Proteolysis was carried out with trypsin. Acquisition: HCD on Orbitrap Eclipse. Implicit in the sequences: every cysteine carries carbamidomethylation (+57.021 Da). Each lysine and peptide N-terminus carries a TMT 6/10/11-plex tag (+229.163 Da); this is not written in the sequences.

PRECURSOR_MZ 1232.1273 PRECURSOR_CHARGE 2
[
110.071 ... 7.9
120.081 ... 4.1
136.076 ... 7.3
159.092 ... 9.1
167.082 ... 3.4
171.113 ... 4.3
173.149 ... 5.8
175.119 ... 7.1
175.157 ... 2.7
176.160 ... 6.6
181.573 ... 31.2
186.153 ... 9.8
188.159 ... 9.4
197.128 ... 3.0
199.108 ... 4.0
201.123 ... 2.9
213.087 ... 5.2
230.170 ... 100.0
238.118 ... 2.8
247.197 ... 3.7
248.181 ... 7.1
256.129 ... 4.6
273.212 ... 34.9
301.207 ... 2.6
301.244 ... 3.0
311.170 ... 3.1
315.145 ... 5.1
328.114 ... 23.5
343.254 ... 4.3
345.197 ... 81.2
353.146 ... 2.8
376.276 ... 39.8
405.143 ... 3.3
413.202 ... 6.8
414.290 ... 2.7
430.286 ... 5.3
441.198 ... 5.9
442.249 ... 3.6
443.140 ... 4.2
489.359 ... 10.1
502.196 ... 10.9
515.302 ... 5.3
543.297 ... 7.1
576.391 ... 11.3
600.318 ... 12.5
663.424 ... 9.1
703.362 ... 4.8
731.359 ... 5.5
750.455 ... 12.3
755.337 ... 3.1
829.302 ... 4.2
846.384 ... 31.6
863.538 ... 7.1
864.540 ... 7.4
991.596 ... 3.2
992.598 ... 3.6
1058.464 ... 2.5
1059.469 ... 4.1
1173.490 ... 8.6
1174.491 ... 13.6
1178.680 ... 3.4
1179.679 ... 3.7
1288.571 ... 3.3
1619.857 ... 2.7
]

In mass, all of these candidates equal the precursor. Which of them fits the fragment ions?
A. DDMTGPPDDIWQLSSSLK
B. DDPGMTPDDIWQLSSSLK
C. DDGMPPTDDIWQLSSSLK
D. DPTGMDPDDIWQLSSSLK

Candidate D. Ion matches (b and y): 11 for A, 11 for B, 10 for C and 15 for D.

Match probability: 99%
Ions assigned: {"W immonium": 159.092, "cleaved tag": 230.170, "internal PTG-18": 238.118, "internal PTG": 256.129, "internal DPD": 328.114, "b1": 345.197, "y1": 376.276, "internal TGMD": 405.143, "internal PDDI": 441.198, "b2": 442.249, "internal DPDD": 443.140, "y2": 489.359, "internal PTGMD": 502.196, "a3": 515.302, "b3": 543.297, "y3": 576.391, "b4": 600.318, "y4": 663.424, "a5": 703.362, "b5": 731.359, "y5": 750.455, "internal PDDIWQ": 755.337, "b6": 846.384, "y6": 863.538, "y6 iso1": 864.540, "y7": 991.596, "y7 iso1": 992.598, "b8": 1058.464, "b9": 1173.490}